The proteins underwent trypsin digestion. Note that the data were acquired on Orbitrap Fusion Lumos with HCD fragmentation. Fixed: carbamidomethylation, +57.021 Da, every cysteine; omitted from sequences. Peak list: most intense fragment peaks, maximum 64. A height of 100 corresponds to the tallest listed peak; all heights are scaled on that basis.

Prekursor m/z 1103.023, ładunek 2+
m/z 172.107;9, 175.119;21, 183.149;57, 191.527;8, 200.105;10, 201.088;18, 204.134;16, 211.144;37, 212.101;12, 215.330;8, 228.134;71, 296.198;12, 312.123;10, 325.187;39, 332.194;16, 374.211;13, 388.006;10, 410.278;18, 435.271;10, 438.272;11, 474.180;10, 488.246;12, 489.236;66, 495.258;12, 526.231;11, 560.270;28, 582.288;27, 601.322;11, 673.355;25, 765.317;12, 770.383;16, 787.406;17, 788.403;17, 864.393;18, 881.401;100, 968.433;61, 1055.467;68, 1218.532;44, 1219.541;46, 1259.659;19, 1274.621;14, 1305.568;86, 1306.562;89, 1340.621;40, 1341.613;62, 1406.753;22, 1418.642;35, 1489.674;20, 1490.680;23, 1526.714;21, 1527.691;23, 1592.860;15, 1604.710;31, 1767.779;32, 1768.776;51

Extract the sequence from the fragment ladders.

Neutral mass 2204.031 Da (precursor m/z 1103.023, 2+).

For the y series, read from the C-terminus and start from water plus a proton (19.018):
y2 204.134: +185.116 = a gap that may be G + K (this step gives no order)
y3 332.194: +128.060 = Q
y4 495.258: +163.064 = Y
y5 582.288: +87.030 = S
y(n) 881.401: +299.113 = an unread stretch
y(n) 968.433: +87.032 = S
y(n) 1055.467: +87.034 = S
y(n) 1218.532: +163.065 = Y
y(n) 1305.568: +87.036 = S
y(n) 1418.642: +113.074 = L/I
y(n) 1489.674: +71.032 = A
y(n) 1604.710: +115.036 = D
y(n) 1767.779: +163.069 = Y
MH+ - last y ion: 437.26 = an unread stretch

b series, read from the N-terminus, beginning at a proton (1.007):
b2 228.134: +227.127 = a gap that may be A + R, or L/I + N, or Q + V (this step gives no order)
b3 325.187: +97.053 = P
b4 438.272: +113.085 = L/I
b(n) 787.406: +349.134 = a gap that may be W + Y (this step gives no order)

These steps get as far as {227.127}PLYDALSYSS{299.113}SYQ{185.116}, leaving the gaps open. Leu and Ile weigh the same, so both are written L.

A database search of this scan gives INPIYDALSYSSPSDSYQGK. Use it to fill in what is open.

IN weighs 227.127, for the gap of 227.127.
PSD weighs 299.112, for the gap of 299.113.
GK weighs 185.116, for the gap of 185.116.
Calculated mass 2204.027 Da; observed 2204.031 Da.

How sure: 99%
Marked peaks: [(204.134, "y2"), (332.194, "y3"), (495.258, "y4"), (582.288, "y5"), (881.401, "y8"), (968.433, "y9"), (1055.467, "y10"), (1218.532, "y11"), (1305.568, "y12"), (1418.642, "y13"), (1489.674, "y14"), (1604.710, "y15"), (1767.779, "y16"), (228.134, "b2"), (325.187, "b3"), (438.272, "b4"), (787.406, "b7"), (770.383, "b7-NH3"), (410.278, "a4"), (183.149, "PI-CO internal"), (211.144, "PI internal"), (212.101, "NP internal"), (374.211, "PIY internal"), (489.236, "PIYD internal"), (560.270, "PIYDA internal"), (673.355, "PIYDAL internal"), (788.403, "b7 isotope"), (1219.541, "y11 isotope"), (1306.562, "y12 isotope"), (1490.680, "y14 isotope"), (1768.776, "y16 isotope")]